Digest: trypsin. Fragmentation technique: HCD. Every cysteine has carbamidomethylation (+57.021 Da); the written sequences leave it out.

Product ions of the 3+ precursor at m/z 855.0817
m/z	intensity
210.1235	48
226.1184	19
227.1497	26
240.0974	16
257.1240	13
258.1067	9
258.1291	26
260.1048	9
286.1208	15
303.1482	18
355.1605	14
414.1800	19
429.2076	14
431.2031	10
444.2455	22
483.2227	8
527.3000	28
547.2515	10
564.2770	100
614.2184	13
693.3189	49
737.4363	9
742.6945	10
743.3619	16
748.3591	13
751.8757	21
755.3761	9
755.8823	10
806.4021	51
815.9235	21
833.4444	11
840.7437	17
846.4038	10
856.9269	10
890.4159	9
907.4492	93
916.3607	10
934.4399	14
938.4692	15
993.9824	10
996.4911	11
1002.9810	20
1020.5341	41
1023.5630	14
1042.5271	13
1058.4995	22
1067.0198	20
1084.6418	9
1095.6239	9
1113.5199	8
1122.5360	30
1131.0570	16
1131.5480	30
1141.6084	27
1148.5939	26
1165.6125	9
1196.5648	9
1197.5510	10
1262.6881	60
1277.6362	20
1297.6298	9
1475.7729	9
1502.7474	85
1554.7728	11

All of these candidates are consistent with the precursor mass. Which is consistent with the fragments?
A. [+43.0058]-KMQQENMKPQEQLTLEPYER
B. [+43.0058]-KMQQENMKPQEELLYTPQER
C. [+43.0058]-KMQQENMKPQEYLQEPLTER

A, that is, [+43.0058]-KMQQENMKPQEQLTLEPYER. Matches (b and y ions) = 16 for A, 12 for B and 13 for C.

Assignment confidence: firm
Peak annotations: 226.1184 -> internal-PQ, 240.0974 -> internal-QE-18, 257.1240 -> internal-QQ, 258.1067 -> internal-QE, 260.1048 -> internal-MQ, 286.1208 -> b2-17, 303.1482 -> b2, 355.1605 -> internal-PQE, 414.1800 -> b3-17, 431.2031 -> b3, 483.2227 -> internal-PQEQ, 547.2515 -> y4-17, 564.2770 -> y4, 693.3189 -> y5, 743.3619 -> y12-17^2+, 751.8757 -> y12^2+, 806.4021 -> y6, 815.9235 -> y13^2+, 890.4159 -> y7-17, 907.4492 -> y7, 916.3607 -> b7-17, 938.4692 -> y15^2+, 993.9824 -> y16-18^2+, 1002.9810 -> y16^2+, 1020.5341 -> y8, 1058.4995 -> y17-17^2+, 1067.0198 -> y17^2+, 1122.5360 -> y18-17^2+, 1148.5939 -> y9, 1196.5648 -> y19^2+, 1277.6362 -> y10, 1502.7474 -> y12